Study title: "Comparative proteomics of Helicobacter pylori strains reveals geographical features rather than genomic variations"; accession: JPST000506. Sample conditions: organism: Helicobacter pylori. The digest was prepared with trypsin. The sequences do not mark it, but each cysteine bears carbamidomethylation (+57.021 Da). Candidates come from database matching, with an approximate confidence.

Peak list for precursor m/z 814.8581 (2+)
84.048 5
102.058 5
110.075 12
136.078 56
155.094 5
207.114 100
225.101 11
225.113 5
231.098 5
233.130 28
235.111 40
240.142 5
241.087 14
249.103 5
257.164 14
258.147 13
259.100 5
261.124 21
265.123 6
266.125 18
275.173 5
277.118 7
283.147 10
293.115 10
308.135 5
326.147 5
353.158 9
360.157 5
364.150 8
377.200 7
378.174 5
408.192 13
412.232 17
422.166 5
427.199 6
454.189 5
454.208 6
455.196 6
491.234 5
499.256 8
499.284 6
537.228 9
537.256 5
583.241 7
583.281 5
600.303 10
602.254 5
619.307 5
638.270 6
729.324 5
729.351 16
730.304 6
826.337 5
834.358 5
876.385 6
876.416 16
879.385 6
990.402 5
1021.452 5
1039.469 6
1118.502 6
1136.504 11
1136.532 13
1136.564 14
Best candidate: AYEEPYFETSHQK
Match confidence: 99%
Competing matches: none found
Calculated mass: 1627.7155 Da
Matched intensity: 58%
Backbone bonds with an ion: 10 of 12
Residues whose order the peaks leave open: A1-Y2, Q12-K13
Annotated peaks:
84.048 5 none
102.058 5 none
110.075 12 none
136.078 56 imm(Y)
155.094 5 none
207.114 100 a2
225.101 11 none
225.113 5 none
231.098 5 ET internal
233.130 28 none
235.111 40 b2
240.142 5 none
241.087 14 none
249.103 5 none
257.164 14 none
258.147 13 y2-NH3
259.100 5 none
261.124 21 PY internal
265.123 6 none
266.125 18 HQ internal
275.173 5 y2
277.118 7 FE internal
283.147 10 none
293.115 10 YE internal
308.135 5 TSH-H2O internal
326.147 5 TSH internal
353.158 9 SHQ internal
360.157 5 none
364.150 8 b3
377.200 7 none
378.174 5 none
408.192 13 PYF internal
412.232 17 y3
422.166 5 none
427.199 6 none
454.189 5 none
454.208 6 none
455.196 6 none
491.234 5 none
499.256 8 y4
499.284 6 none
537.228 9 none
537.256 5 none
583.241 7 none
583.281 5 y5-NH3
600.303 10 y5
602.254 5 none
619.307 5 none
638.270 6 none
729.324 5 none
729.351 16 y6
730.304 6 none
826.337 5 none
834.358 5 none
876.385 6 none
876.416 16 y7
879.385 6 none
990.402 5 none
1021.452 5 none
1039.469 6 y8
1118.502 6 none
1136.504 11 none
1136.532 13 y9
1136.564 14 none